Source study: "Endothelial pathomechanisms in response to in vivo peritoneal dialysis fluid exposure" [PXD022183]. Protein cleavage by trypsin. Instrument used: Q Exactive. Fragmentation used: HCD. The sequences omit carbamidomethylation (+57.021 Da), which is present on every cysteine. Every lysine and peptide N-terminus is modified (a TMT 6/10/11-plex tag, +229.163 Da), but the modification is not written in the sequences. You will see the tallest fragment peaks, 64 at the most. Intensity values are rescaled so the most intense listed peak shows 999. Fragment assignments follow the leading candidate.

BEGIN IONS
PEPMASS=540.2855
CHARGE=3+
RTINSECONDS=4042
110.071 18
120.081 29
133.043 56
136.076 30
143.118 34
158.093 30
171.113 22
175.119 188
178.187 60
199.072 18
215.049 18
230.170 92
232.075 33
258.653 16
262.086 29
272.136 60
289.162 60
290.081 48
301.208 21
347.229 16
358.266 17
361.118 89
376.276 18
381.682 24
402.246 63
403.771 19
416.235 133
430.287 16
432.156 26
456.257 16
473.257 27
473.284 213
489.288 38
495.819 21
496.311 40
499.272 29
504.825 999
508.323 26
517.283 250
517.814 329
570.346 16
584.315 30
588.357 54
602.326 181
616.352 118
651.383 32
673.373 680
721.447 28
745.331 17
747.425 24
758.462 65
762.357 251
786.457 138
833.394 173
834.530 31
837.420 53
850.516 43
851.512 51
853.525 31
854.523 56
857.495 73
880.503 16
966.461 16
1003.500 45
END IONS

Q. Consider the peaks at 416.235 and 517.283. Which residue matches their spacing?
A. Taking the difference yields 101.048, in agreement with threonine (T), residue mass 101.048.

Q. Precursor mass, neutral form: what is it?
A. In daltons, 1617.835, from (m/z − 1.00728) × 3.

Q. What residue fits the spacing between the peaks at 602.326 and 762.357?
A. The spacing comes out at 160.031. That corresponds to cysteine (C) with carbamidomethylation, residue mass 160.031.

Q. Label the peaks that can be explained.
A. 175.119: y1, 289.162: y2, 402.246: y3, 473.284: y4, 602.326: y5, 762.357: y6, 381.682: y6^2, 833.394: y7, 1003.500: y9, 301.208: b1, 416.235: b2, 517.283: b3, 616.352: b4, 673.373: b5, 786.457: b6, 857.495: b7, 158.093: y1-NH3, 272.136: y2-NH3, 456.257: y4-NH3, 584.315: y5-H2O, 745.331: y6-NH3, 499.272: b3-H2O, 489.288: a3, 588.357: a4, 758.462: a6, 143.118: internal-GL-CO, 171.113: internal-GL, 232.075: internal-AC, 262.086: internal-CE-CO, 290.081: internal-CE, 361.118: internal-ACE, 432.156: internal-ACEA, 133.043: imm C(cam), 230.170: intact tag

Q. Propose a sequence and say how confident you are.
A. ADTVGLACEAINR
Certainty: almost certain

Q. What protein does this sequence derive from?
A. DnaJ homolog subfamily C member 13 (DNAJC13, O75165), residues 2103 to 2115.